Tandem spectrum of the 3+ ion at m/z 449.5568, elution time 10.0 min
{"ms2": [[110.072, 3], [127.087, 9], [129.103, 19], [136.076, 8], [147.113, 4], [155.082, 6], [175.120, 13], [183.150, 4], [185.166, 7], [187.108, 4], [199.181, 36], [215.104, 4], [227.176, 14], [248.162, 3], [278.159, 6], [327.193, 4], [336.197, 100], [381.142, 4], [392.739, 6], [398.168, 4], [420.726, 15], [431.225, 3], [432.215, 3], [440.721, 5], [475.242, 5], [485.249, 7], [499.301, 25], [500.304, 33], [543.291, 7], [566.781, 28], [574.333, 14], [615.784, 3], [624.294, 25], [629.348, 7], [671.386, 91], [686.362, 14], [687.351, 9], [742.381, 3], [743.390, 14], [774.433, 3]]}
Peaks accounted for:
mz,ion
175.120,y1 +R
278.159,y4++ +SHR
420.726,y7++ +AVD
485.249,y8++ +E
566.781,y9++ +Y
624.294,y10++ +D
215.104,b2 +VD
615.784,y10-NH3++
187.108,a2
110.072,Imm-H
136.076,Imm-Y
Possible sequences:
1) VDYEAVDSHRR [firm]
Modified residues: none
Formula: C56H87N19O20
Calculated mass: 1345.6375 Da
Precursor error: +8.2 ppm
Intensity explained: 20%
Cleavages seen: 6 of 10
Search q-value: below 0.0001
Protein match: 4-alpha-glucanotransferase (malQ, Q726G0)
Location: 105-115
Residues the ladder does not order: A5-D7, S8-R10

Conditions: The study covers Nitratidesulfovibrio vulgaris str. Hildenborough and Methanococcus maripaludis S2. Experimental condition: material: whole cells; medium: CCMA medium, anaerobic, 37 °C; time: stationary phase. For digestion, trypsin was used. Precursors were fragmented using HCD; instrument: Orbitrap Exploris 480.